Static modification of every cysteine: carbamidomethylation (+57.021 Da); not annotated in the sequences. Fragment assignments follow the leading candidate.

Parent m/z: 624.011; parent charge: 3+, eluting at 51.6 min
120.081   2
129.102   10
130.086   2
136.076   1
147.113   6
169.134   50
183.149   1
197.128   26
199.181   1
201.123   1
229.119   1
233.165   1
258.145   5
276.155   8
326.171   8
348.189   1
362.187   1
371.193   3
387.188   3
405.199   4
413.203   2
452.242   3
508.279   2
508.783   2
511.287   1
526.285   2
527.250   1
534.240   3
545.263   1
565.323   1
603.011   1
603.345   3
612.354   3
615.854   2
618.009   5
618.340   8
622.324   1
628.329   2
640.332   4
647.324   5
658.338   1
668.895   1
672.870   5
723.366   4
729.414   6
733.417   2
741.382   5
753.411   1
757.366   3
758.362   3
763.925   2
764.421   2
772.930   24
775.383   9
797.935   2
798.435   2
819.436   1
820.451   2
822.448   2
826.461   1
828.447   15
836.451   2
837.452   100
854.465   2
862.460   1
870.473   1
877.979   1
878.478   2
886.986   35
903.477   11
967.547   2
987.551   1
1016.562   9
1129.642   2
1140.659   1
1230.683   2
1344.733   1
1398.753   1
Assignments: y1 +K 147.113, y2 +E 276.155, y3 +E 405.199, y4 +E 534.240, y5 +L 647.324, y6 +Q 775.383, y7 +K 903.477, y7^2 452.242, y8 +L 1016.562, y8^2 508.783, y9 +L 1129.642, y9^2 565.323, y10 +T 1230.683, y10^2 615.854, y11 +N 1344.733, y11^2 672.870, y12^2 +L 729.414, y13^2 +S 772.930, y14^2 +E 837.452, y15^2 +V 886.986, b2 +PV 197.128, b3 +E 326.171, b4 +S 413.203, b5 +L 526.285, b6 +N 640.332, b7 +T 741.382, b8 +L 854.465, b9 +L 967.547, b11^2 +KQ 612.354, b12^2 +L 668.895, b13^2 +E 733.417, b14^2 +E 797.935, b15^2 +E 862.460, y1-18 129.102, y1-17 130.086, y2-18 258.145, y3-18 387.188, y6-18 757.366, y6-17 758.362, y13-18^2 763.925, y13-17^2 764.421, y14-18^2 828.447, y15-18^2 877.979, y15-17^2 878.478, b5-18 508.279, b6-18 622.324, b7-18 723.366, b8-18 836.451, b11-18^2 603.345, a2 169.134, a8 826.461, p-18^3 618.009, p-17^3 618.340, SL internal 201.123, VE internal 229.119, QLE internal 371.193, b14^2 isotope 798.435
Assignment: PVESLNTLLKQLEEEK - firm, 99%
PTMs: none; Chemical formula: C82H140N20O29; Calculated monoisotopic mass: 1869.0095 Da; Residues whose order the peaks leave open: none

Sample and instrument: Recorded for this sample: run type: standard. The spectra were recorded with HCD fragmentation. Origin: chemical peptide synthesis.